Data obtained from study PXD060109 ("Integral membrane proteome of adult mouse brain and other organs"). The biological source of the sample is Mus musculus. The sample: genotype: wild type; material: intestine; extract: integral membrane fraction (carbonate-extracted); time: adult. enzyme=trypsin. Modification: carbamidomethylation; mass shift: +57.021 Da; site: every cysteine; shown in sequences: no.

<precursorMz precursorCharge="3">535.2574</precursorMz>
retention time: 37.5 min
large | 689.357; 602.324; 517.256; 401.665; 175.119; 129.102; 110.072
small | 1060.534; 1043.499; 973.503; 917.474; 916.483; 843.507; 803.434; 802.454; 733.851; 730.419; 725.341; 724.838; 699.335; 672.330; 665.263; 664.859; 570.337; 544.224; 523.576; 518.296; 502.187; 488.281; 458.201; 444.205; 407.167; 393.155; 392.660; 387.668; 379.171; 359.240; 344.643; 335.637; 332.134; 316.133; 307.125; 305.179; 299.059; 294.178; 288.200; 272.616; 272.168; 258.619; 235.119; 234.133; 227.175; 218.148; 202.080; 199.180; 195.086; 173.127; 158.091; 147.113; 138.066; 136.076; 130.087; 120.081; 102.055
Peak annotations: 175.119 [y1 +R]; 288.200 [y2 +L]; 359.240 [y3 +A]; 488.281 [y4 +E]; 602.324 [y5 +N]; 689.357 [y6 +S]; 916.483 [y8 +NL]; 973.503 [y9 +G]; 1060.534 [y10 +S]; 733.851 [y14 2+]; 235.119 [b2 +HP]; 407.167 [b4 +DG]; 544.224 [b5 +H]; 272.616 [b5 2+]; 316.133 [b6 2+ +S]; 344.643 [b7 2+ +G]; 401.665 [b8 2+ +N]; 458.201 [b9 2+ +L]; 158.091 [y1-NH3]; 672.330 [y6-NH3]; 725.341 [y14-NH3 2+]; 332.134 [b3-H2O]; 307.125 [b6-H2O 2+]; 335.637 [b7-H2O 2+]; 392.660 [b8-H2O 2+]; 393.155 [b8-NH3 2+]; 379.171 [a4]; 195.086 [internal-GH]; 202.080 [internal-SN]; 444.205 [internal-LSNE]; 102.055 [Imm-E]; 110.072 [Imm-H]
Leading candidate: HPDGHSGNLSNEALR (confidence 0.99)
Modifications: none
Matched intensity: 68%
Bond coverage: 13 of 14
Source protein: cGMP-dependent protein kinase 2 (Prkg2, Q61410)
Location: 13-27
Taxon: Mus musculus
Precursor neutral mass: 1602.750 Da